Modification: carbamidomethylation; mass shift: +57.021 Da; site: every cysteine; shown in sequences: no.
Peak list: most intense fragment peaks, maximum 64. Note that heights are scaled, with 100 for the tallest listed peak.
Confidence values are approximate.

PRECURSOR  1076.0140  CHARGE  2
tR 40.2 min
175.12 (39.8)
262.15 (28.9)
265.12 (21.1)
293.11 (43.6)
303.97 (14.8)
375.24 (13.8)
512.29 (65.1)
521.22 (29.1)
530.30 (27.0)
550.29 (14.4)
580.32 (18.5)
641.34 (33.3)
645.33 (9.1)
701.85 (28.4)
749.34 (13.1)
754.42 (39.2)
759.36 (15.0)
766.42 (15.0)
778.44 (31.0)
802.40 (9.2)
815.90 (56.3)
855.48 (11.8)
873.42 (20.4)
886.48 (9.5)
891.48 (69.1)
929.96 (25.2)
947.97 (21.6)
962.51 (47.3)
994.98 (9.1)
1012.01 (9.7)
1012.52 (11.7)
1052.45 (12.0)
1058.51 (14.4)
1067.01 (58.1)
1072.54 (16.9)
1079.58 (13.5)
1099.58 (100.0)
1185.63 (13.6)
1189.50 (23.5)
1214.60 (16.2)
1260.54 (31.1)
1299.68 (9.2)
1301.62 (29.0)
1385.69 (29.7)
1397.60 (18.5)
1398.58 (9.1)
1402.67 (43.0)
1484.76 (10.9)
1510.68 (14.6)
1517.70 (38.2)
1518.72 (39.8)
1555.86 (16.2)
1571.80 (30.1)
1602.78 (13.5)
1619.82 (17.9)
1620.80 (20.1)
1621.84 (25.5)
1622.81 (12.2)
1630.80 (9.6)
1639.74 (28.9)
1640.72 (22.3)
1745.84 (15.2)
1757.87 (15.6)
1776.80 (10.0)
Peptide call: YEIDLDTSDHAHLEHISR
Estimated confidence: confident
Chemical formula: C92H139N27O33
Theoretical neutral mass: 2150.0029 Da
Precursor error: +4.9 ppm
Matched intensity: 69%
Bond coverage: 16 of 17
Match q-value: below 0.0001
From protein: ATP-dependent 6-phosphofructokinase, muscle type (Pfkm, P47857)
Protein positions: 755-772
Protein's organism: Mus musculus
Observed mass: 2150.013 Da
Ions assigned: 175.12 = y1 | 262.15 = y2 | 265.12 = a2 | 293.11 = b2 | 375.24 = y3 | 512.29 = y4 | 521.22 = b4 | 550.29 = y9 2+ | 641.34 = y5 | 701.85 = y12 2+ | 749.34 = b6 | 754.42 = y6 | 759.36 = y13 2+ | 815.90 = y14 2+ | 873.42 = y15 2+ | 891.48 = y7 | 929.96 = y16 2+ | 962.51 = y8 | 1052.45 = b9 | 1067.01 = prec-H2O 2+ | 1099.58 = y9 | 1189.50 = b10 | 1214.60 = y10 | 1260.54 = b11 | 1301.62 = y11 | 1397.60 = b12 | 1402.67 = y12 | 1510.68 = b13 | 1517.70 = y13 | 1518.72 = y13 isotope | 1630.80 = y14 | 1639.74 = b14 | 1745.84 = y15 | 1776.80 = b15
Likely also present: KKHADSVAELGEQIDNLQR (2+), giving 530.30 = y4 | 580.32 = b5 | 645.33 = y5 | 766.42 = b7 | 886.48 = y7 | 1072.54 = y9 | 1079.58 = b10 | 1185.63 = y10 | 1385.69 = y12 | 1571.80 = y14 | 1757.87 = y16

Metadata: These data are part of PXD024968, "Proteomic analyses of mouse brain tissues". The biological source of the sample is Mus musculus. The protease here was trypsin. Which instrument and fragmentation? Q Exactive HF and HCD.